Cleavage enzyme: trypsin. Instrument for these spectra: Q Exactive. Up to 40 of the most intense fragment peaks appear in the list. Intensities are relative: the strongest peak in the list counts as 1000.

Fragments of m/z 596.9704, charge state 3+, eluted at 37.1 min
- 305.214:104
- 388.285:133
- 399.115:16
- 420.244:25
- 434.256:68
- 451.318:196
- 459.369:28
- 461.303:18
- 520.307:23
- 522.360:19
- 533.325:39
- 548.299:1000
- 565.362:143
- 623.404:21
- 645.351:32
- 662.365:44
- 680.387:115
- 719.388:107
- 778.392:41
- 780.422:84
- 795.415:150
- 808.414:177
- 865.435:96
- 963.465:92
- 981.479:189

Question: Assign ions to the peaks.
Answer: 451.32: y1 +K(tmtpro) | 565.36: y2 +N | 680.39: y3 +D | 795.42: y4 +D | 981.48: y6 +GE | 434.26: b1 +(tmtpro)-E | 548.30: b2 +N | 645.35: b3 +P | 808.41: b4 +Y | 865.44: b5 +G | 778.39: y4-NH3 | 963.47: y6-H2O | 520.31: a2 | 780.42: a4 | 305.21: cleaved tag

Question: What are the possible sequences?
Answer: (tmtpro)-ENPYGEDDNK(tmtpro) - very strong